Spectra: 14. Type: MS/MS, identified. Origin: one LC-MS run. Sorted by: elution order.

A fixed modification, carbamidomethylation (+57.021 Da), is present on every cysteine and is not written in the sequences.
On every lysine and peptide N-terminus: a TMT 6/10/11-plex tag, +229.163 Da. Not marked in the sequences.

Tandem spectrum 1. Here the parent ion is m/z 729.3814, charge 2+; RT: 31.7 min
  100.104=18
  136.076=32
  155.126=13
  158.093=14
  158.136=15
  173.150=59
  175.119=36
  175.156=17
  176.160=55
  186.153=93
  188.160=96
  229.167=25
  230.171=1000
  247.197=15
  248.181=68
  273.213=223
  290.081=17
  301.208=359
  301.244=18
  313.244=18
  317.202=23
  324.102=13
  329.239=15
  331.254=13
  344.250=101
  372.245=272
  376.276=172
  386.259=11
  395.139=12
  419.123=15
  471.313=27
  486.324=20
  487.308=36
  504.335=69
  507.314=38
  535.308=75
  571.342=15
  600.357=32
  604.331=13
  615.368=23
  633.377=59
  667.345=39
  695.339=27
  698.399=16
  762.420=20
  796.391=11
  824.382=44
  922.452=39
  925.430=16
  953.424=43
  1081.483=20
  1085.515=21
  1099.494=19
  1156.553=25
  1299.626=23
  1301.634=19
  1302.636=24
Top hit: AAYCEEQK as its M+1 isotope
Certainty: high, 99%
Peak annotations:
  136.076 immonium Y
  230.171 tag ion
  273.213 a(1)
  290.081 CE internal
  301.208 b(1)
  324.102 YC internal
  344.250 a(2)
  372.245 b(2)
  376.276 y(1)
  395.139 AYC internal
  419.123 CEE internal
  486.324 y(2)-H2O
  487.308 y(2)-NH3
  504.335 y(2)
  507.314 a(3)
  535.308 b(3)
  615.368 y(3)-H2O
  633.377 y(3)
  667.345 a(4)
  695.339 b(4)
  762.420 y(4)
  796.391 a(5)
  824.382 b(5)
  922.452 y(5)
  925.430 a(6)
  953.424 b(6)
  1081.483 b(7)
  1085.515 y(6)
  1156.553 y(7)

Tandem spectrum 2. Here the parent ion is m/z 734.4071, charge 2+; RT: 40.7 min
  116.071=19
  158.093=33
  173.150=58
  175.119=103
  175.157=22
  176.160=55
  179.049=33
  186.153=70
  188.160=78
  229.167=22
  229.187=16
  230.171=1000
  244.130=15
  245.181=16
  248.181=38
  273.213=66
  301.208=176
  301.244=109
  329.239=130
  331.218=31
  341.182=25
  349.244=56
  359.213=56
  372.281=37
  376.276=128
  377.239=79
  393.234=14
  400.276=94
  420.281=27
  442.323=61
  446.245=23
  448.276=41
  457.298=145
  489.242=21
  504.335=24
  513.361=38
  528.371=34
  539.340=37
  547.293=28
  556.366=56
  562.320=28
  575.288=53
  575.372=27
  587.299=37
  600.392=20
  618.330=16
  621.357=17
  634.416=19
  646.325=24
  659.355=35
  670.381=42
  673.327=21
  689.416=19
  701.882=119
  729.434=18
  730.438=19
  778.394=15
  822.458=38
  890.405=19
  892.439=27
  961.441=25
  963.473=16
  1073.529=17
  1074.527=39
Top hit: FANSENAQK as its M+1 isotope
Certainty: fairly high, 90%
Peak annotations:
  230.171 tag ion
  349.244 a(1)
  376.276 y(1)
  377.239 b(1)
  420.281 a(2)
  448.276 b(2)
  504.335 y(2)
  562.320 b(3)
  575.372 y(3)
  689.416 y(4)
  778.394 b(5)
  892.439 b(6)
  963.473 b(7)
  1073.529 b(8)-H2O
  1074.527 b(8)-H2O 13C

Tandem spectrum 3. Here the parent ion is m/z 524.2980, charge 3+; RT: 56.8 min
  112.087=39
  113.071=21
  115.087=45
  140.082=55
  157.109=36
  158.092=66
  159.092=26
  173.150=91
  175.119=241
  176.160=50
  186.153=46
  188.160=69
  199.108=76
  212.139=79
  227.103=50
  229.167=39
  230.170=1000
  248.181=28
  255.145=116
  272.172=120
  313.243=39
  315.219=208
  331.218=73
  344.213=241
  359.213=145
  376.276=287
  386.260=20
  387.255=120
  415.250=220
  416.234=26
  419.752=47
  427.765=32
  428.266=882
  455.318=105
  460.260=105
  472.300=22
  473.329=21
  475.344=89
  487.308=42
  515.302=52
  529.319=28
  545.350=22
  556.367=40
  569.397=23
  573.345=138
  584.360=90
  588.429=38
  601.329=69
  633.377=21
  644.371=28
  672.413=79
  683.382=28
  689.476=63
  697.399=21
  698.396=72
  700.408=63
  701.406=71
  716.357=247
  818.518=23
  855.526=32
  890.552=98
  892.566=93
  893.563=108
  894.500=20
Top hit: NAWDPEKPR
Certainty: high, 99%
Mass error: +3.3 ppm
Peak annotations:
  112.087 immonium R-NH3
  157.109 y(1)-H2O
  158.092 y(1)-NH3
  159.092 immonium W
  175.119 y(1)
  199.108 PE-CO internal
  227.103 PE internal
  230.170 tag ion
  255.145 y(2)-NH3
  272.172 y(2)
  315.219 y(3)²⁺
  344.213 b(1)
  387.255 a(2)
  415.250 b(2)
  419.752 y(5)-NH3²⁺
  428.266 y(5)²⁺
  455.318 KP internal
  487.308 EK internal
  584.360 PEK internal
  601.329 b(3)
  716.357 b(4)
  855.526 y(5)

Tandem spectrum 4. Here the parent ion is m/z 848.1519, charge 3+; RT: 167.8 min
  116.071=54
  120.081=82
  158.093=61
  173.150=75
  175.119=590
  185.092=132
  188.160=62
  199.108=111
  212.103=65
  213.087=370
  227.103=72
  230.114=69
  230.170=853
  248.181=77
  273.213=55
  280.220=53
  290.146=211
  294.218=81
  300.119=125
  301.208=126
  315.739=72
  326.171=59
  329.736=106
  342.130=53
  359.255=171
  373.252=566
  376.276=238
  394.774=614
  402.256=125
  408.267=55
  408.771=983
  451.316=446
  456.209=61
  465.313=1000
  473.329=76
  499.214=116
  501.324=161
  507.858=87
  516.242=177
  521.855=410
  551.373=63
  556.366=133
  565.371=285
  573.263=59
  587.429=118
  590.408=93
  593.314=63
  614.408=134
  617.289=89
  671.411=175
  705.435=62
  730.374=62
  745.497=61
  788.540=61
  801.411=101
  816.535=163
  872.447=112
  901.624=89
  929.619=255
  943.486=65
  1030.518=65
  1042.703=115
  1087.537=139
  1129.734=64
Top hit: KASALLSPDLGSAAALTPEDR as its M+1 isotope
Certainty: high, 99%
Peak annotations:
  158.093 y(1)-NH3
  175.119 y(1)
  185.092 SP internal
  199.108 TP internal
  212.103 ASA-H2O internal
  213.087 PD internal
  227.103 PE internal
  230.114 ASA internal
  230.170 tag ion
  290.146 y(2)
  294.218 b(1)²⁺
  300.119 SPD internal
  326.171 PDL internal
  329.736 b(2)²⁺
  342.130 PED internal
  373.252 b(3)²⁺
  408.771 b(4)²⁺
  465.313 b(5)²⁺
  499.214 y(4)-NH3
  516.242 y(4)
  521.855 b(6)²⁺
  556.366 b(7)-H2O²⁺
  565.371 b(7)²⁺
  587.429 b(1)
  617.289 y(5)
  671.411 b(9)²⁺
  730.374 y(6)
  745.497 b(3)
  788.540 a(4)
  801.411 y(7)
  816.535 b(4)
  872.447 y(8)
  901.624 a(5)
  929.619 b(5)
  943.486 y(9)
  1030.518 y(10)
  1042.703 b(6)
  1087.537 y(11)
  1129.734 b(7)

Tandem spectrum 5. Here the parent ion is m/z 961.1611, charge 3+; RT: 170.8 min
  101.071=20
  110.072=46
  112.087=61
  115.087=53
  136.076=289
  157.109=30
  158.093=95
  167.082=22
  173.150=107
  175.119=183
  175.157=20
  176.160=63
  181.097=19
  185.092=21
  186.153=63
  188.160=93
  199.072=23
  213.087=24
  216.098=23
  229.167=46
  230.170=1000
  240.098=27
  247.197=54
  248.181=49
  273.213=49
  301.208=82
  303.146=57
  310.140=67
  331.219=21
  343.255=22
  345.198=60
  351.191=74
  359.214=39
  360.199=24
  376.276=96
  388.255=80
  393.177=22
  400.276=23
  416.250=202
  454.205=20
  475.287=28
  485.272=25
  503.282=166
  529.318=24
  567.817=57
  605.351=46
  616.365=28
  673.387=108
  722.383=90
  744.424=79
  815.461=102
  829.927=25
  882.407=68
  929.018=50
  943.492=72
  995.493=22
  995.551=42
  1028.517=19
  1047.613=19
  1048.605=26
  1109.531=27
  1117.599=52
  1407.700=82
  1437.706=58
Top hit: WSLGAAYRPPDTNINLSGSYQQGR as its M+1 isotope
Certainty: high, 99%
Protein: Uncharacterized protein (EMIHUDRAFT_464972, R1BPC9)
Peak annotations:
  101.071 immonium Q
  112.087 immonium R-NH3
  136.076 immonium Y
  157.109 y(1)-H2O
  158.093 y(1)-NH3
  175.119 y(1)
  185.092 PD-CO internal
  213.087 PD internal
  216.098 TN internal
  230.170 tag ion
  310.140 PPD internal
  360.199 y(3)
  388.255 a(1)
  416.250 b(1)
  475.287 a(2)
  485.272 b(2)-H2O
  503.282 b(2)
  567.817 b(8)²⁺
  616.365 b(3)
  673.387 b(4)
  722.383 b(11)²⁺
  744.424 b(5)
  815.461 b(6)
  829.927 b(13)²⁺
  882.407 y(8)
  943.492 b(15)²⁺
  995.493 y(9)
  1109.531 y(10)
  1117.599 b(8)-NH3
  1437.706 y(13)

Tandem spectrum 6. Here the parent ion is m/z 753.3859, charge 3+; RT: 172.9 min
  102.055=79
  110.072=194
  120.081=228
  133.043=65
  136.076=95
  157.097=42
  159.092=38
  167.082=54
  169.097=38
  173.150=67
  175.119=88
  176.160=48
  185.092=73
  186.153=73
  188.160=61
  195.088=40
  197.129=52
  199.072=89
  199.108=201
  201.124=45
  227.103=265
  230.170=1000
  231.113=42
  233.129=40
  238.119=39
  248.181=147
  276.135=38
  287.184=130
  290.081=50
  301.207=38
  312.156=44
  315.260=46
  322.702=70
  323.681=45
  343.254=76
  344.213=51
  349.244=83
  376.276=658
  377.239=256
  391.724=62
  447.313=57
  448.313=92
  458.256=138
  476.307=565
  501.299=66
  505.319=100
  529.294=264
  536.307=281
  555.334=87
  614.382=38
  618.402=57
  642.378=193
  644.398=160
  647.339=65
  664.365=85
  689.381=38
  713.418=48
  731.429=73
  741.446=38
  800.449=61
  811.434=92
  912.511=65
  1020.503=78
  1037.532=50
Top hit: FVPASCELSPEFQCK as its M+1 isotope
Certainty: high, 99%
Peak annotations:
  102.055 immonium E
  120.081 immonium F
  133.043 immonium C(cam)
  230.170 tag ion
  349.244 a(1)
  376.276 y(1)
  377.239 b(1)
  448.313 a(2)
  476.307 b(2)
  536.307 y(2)
  644.398 b(4)
  647.339 y(3)-NH3
  664.365 y(3)
  713.418 b(5)-H2O
  731.429 b(5)
  811.434 y(4)
  1020.503 b(7)
  1037.532 y(6)

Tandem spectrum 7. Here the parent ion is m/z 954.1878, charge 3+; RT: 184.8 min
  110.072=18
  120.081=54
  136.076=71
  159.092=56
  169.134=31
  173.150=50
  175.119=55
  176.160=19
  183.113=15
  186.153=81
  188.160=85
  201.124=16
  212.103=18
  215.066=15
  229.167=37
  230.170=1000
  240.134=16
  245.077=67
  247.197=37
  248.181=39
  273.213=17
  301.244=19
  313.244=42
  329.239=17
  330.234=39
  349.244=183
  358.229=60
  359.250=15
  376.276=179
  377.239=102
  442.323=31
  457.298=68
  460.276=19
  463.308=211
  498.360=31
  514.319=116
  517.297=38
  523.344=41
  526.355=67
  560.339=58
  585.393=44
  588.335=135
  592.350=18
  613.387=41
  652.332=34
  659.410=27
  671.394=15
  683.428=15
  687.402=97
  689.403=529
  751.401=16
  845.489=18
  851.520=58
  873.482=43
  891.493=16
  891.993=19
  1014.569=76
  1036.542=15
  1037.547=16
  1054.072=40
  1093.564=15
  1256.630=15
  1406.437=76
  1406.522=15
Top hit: FM[+15.9949]GAVWYGYPAKPLDPESK as its M+1 isotope
Certainty: fairly high, 90%
Protein: Nitroreductase domain-containing protein (EMIHUDRAFT_352067, R1DF81)
Peak annotations:
  120.081 immonium F
  136.076 immonium Y
  159.092 immonium W
  230.170 tag ion
  349.244 a(1)
  359.250 y(1)-NH3
  376.276 y(1)
  377.239 b(1)
  460.276 b(2)-CH4SO
  463.308 y(2)
  517.297 b(3)-CH4SO
  526.355 PAK internal
  588.335 b(4)-CH4SO
  592.350 y(3)
  652.332 b(4)
  671.394 y(4)-H2O
  683.428 KPLD internal
  687.402 b(5)-CH4SO
  689.403 y(4)
  751.401 b(5)
  851.520 PAKPLD internal
  873.482 b(6)-CH4SO
  1014.569 y(7)
  1036.542 b(7)-CH4SO
  1037.547 b(7)-CH4SO 13C
  1093.564 b(8)-CH4SO
  1256.630 b(9)-CH4SO

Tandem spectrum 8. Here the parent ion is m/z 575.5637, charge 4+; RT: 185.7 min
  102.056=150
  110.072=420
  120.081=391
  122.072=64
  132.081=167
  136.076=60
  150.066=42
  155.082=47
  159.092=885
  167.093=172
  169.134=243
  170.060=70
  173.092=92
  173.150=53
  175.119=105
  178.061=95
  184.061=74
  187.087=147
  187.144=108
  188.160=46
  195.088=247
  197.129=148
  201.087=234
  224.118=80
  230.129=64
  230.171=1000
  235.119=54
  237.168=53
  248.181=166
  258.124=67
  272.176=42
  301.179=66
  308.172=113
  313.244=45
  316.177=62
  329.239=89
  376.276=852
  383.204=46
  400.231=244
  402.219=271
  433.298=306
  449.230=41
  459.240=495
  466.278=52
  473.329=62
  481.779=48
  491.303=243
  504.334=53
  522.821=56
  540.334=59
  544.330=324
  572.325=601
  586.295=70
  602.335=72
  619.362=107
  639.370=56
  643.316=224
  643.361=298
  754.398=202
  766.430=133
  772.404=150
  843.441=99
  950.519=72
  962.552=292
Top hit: GDGIAEAWLGHPVFQDK as its M+1 isotope
Certainty: high, 99%
Protein: Photosystem II CP47 reaction center protein (psbB, Q4G3C5)
Peak annotations:
  102.056 immonium E
  110.072 immonium H
  120.081 immonium F
  159.092 immonium W
  167.093 GH-CO internal
  169.134 PV-CO internal
  173.092 AE-CO internal
  195.088 GH internal
  197.129 PV internal
  201.087 AE internal
  230.129 AW-CO internal
  230.171 tag ion
  235.119 HP internal
  258.124 AW internal
  301.179 y(3)-H2O²⁺
  308.172 LGH internal
  376.276 y(1)
  402.219 b(2)
  459.240 b(3)
  481.779 y(6)²⁺
  491.303 y(2)
  544.330 a(4)
  572.325 b(4)
  602.335 y(3)-NH3
  619.362 y(3)
  643.361 b(5)
  754.398 b(6)-H2O
  766.430 y(4)
  772.404 b(6)
  843.441 b(7)
  962.552 y(6)

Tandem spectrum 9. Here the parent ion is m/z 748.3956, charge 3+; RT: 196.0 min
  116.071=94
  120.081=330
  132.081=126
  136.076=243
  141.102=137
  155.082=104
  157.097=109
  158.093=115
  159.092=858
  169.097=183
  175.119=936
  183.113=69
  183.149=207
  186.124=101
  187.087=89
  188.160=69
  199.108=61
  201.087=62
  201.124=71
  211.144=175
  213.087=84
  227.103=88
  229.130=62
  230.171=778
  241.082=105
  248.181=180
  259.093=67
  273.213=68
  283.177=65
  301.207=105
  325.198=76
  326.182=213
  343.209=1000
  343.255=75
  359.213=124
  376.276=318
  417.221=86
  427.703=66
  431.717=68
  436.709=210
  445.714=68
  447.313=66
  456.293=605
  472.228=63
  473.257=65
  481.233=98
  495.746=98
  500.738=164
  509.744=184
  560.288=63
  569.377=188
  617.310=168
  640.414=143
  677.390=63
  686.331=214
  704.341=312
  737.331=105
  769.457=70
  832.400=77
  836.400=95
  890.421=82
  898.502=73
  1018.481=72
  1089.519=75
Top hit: ENSGSWAGAVGVEEALLPAR as its M+1 isotope
Certainty: high, 99%
Peak annotations:
  141.102 PA-CO internal
  157.097 VG internal
  158.093 y(1)-NH3
  159.092 immonium W
  169.097 PA internal
  175.119 y(1)
  183.149 LP-CO internal
  201.087 EA internal
  211.144 LP internal
  229.130 y(2)-NH3
  230.171 tag ion
  241.082 EE-H2O internal
  259.093 EE internal
  325.198 y(3)-H2O
  326.182 y(3)-NH3
  343.209 y(3)
  359.213 b(1)
  456.293 y(4)
  473.257 b(2)
  560.288 b(3)
  569.377 y(5)
  617.310 b(4)
  640.414 y(6)
  686.331 b(5)-H2O
  704.341 b(5)
  769.457 y(7)
  890.421 b(6)
  898.502 y(8)
  1018.481 b(8)
  1089.519 b(9)

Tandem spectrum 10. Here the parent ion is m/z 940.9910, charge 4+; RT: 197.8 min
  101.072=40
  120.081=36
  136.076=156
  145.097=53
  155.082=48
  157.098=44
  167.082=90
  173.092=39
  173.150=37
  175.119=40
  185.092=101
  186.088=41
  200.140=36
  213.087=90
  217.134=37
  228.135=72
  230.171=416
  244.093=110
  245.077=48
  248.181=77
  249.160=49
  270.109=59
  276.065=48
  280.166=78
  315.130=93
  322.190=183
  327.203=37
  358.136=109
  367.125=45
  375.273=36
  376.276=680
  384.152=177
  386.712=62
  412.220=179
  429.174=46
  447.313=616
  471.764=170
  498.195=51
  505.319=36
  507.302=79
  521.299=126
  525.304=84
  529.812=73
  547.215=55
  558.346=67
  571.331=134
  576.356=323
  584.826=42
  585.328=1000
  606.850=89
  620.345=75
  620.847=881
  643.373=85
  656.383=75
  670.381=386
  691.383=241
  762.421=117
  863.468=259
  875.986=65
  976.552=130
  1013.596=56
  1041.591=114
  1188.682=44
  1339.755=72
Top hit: ARADELGVQAVPSLNLVCDPDGNYITADEAK as its M+1 isotope
Certainty: high, 98%
Protein: sulfate adenylyltransferase (EMIHUDRAFT_415495, R1DAZ7)
Peak annotations:
  101.072 immonium Q
  136.076 immonium Y
  145.097 TA-CO internal
  155.082 TA-H2O internal
  157.098 GV internal
  167.082 PS-H2O internal
  173.092 TA internal
  185.092 PS internal
  200.140 VQ-CO internal
  213.087 DP internal
  228.135 VQ internal
  230.171 tag ion
  245.077 DE internal
  270.109 PDG internal
  276.065 CD internal
  280.166 y(3)-NH3²⁺
  322.190 b(4)²⁺
  327.203 NLV internal
  376.276 y(1)
  384.152 PDGN internal
  386.712 b(5)²⁺
  412.220 PSLN internal
  447.313 y(2)
  471.764 b(7)²⁺
  521.299 b(8)²⁺
  525.304 PSLNL internal
  547.215 PDGNY internal
  558.346 y(3)-H2O
  576.356 y(3)
  585.328 b(9)²⁺
  620.847 b(10)²⁺
  643.373 b(4)
  670.381 b(11)²⁺
  691.383 y(4)
  762.421 y(5)
  863.468 y(6)
  875.986 b(15)²⁺
  976.552 y(7)
  1013.596 a(8)
  1041.591 b(8)
  1339.755 b(11)

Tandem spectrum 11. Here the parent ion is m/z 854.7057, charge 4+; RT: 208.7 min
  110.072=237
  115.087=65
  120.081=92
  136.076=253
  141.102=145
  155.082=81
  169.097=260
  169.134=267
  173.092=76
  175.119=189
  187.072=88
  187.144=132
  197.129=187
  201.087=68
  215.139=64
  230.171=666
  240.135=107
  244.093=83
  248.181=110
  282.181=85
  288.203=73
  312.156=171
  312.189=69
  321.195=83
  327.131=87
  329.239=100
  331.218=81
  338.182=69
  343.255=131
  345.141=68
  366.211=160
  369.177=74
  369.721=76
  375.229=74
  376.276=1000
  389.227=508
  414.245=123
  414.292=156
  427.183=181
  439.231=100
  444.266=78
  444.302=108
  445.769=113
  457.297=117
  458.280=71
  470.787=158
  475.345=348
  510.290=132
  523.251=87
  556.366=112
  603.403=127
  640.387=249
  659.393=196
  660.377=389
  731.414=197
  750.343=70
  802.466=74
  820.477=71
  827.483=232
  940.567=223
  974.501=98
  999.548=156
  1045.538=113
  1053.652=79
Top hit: TLTDAADGAPVDDATPAAEATITLTAEQVK as its M+1 isotope
Certainty: fairly high, 90%
Protein: 3'-5' exonuclease (EMIHUDRAFT_105320, R1DHH1)
Peak annotations:
  230.171 tag ion
  240.135 PAA internal
  244.093 ADG internal
  312.156 PVD internal
  331.218 b(1)
  369.177 PAAE internal
  376.276 y(1)
  427.183 PVDD internal
  444.302 b(2)
  475.345 y(2)
  603.403 y(3)
  660.377 b(4)
  731.414 b(5)
  974.501 b(8)
  1045.538 b(9)

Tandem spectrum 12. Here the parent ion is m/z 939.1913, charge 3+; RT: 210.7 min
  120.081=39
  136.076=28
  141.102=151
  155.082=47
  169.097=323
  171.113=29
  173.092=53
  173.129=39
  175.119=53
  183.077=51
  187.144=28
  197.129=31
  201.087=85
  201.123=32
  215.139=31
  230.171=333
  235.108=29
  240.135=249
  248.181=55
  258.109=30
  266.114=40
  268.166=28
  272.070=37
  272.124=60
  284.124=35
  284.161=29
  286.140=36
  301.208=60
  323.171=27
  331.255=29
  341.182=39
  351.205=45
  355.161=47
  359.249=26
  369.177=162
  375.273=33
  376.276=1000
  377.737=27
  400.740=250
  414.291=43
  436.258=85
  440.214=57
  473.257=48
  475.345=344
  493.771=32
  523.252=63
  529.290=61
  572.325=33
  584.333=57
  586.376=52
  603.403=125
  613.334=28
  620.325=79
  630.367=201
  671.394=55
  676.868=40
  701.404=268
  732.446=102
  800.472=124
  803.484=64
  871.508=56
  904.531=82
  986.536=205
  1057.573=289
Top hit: ALTDAVADAPAAEATVTLTAEQVK as its M+1 isotope
Certainty: high, 99%
Peak annotations:
  141.102 AP-CO internal
  155.082 AT-H2O internal
  169.097 AP internal
  171.113 AV internal
  173.092 AT internal
  173.129 TV-CO internal
  183.077 AE-H2O internal
  187.144 LT-CO internal
  197.129 LT-H2O internal
  201.087 AE internal
  201.123 TV internal
  215.139 LT internal
  230.171 tag ion
  240.135 APA internal
  258.109 EQ internal
  272.124 AAE internal
  284.124 DAP internal
  286.140 DAV internal
  301.208 b(1)
  355.161 ADAP internal
  359.249 y(1)-NH3
  369.177 PAAE internal
  376.276 y(1)
  414.291 b(2)
  440.214 PAAEA internal
  475.345 y(2)
  586.376 y(3)-NH3
  603.403 y(3)
  630.367 b(4)
  701.404 b(5)
  732.446 y(4)
  800.472 b(6)
  803.484 y(5)
  871.508 b(7)
  904.531 y(6)
  986.536 b(8)
  1057.573 b(9)

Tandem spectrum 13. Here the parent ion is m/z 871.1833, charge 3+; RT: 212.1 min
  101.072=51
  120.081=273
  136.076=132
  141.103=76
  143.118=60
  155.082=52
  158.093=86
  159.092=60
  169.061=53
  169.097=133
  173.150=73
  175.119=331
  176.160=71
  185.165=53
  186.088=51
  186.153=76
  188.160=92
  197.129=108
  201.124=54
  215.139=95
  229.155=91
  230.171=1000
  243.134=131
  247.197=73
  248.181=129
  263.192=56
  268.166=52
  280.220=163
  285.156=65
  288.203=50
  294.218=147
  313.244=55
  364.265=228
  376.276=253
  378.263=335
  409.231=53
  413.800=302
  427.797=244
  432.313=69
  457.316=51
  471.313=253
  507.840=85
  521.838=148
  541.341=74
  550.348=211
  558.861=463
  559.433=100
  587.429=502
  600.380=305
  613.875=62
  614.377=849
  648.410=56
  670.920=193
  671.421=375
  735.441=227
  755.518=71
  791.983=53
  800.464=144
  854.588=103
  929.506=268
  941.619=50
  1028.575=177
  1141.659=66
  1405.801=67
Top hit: KPAVSTGQLELVEEGLNVLR as its M+1 isotope
Certainty: high, 99%
Peak annotations:
  101.072 immonium Q
  141.103 PA-CO internal
  158.093 y(1)-NH3
  169.097 PA internal
  175.119 y(1)
  186.088 GQ internal
  215.139 LE-CO internal
  230.171 tag ion
  243.134 LE internal
  268.166 PAV internal
  285.156 GLN internal
  288.203 y(2)
  294.218 b(1)²⁺
  378.263 b(3)²⁺
  427.797 b(4)²⁺
  471.313 b(5)²⁺
  521.838 b(6)²⁺
  541.341 b(7)-H2O²⁺
  550.348 b(7)²⁺
  559.433 a(1)
  587.429 b(1)
  614.377 b(8)²⁺
  670.920 b(9)²⁺
  671.421 y(6)
  735.441 b(10)²⁺
  755.518 b(3)
  791.983 b(11)²⁺
  800.464 y(7)
  854.588 b(4)
  929.506 y(8)
  941.619 b(5)
  1028.575 y(9)
  1141.659 y(10)

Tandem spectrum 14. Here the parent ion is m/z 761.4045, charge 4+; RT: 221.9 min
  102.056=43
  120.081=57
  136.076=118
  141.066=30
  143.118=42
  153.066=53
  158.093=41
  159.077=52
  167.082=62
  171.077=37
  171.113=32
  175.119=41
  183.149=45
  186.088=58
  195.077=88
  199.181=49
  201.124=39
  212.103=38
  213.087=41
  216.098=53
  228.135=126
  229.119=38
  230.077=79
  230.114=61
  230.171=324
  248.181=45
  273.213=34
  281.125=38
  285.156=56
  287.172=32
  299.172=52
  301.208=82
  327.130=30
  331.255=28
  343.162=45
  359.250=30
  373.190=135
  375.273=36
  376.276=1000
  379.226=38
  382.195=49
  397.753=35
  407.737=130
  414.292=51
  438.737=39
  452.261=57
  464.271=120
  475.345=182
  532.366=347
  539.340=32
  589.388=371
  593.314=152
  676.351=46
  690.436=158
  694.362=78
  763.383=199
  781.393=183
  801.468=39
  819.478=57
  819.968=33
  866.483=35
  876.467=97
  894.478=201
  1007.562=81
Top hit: AYETSLLNDSCTQIINAVETGGVK as its M+1 isotope
Certainty: high, 98%
Protein: Small ribosomal subunit protein uS10c (rps10, Q4G341)
Peak annotations:
  102.056 immonium E
  136.076 immonium Y
  141.066 TG-H2O internal
  143.118 AV-CO internal
  158.093 NA-CO internal
  159.077 TG internal
  171.113 AV internal
  186.088 NA internal
  201.124 SL internal
  212.103 TQ-H2O internal
  216.098 TGG internal
  228.135 LN internal
  229.119 VE internal
  230.077 ND internal
  230.114 TQ internal
  230.171 tag ion
  273.213 a(1)
  285.156 NAV internal
  299.172 INA internal
  301.208 b(1)
  343.162 LND internal
  359.250 y(1)-NH3
  376.276 y(1)
  464.271 b(2)
  475.345 y(2)
  532.366 y(3)
  589.388 y(4)
  593.314 b(3)
  676.351 b(4)-H2O
  690.436 y(5)
  694.362 b(4)
  763.383 b(5)-H2O
  781.393 b(5)
  801.468 y(6)-H2O
  819.478 y(6)
  866.483 a(6)
  876.467 b(6)-H2O
  894.478 b(6)
  1007.562 b(7)

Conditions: Organism of origin: Emiliania huxleyi. Digestion: trypsin. Spectra were acquired by HCD fragmentation; the instrument was Q Exactive HF.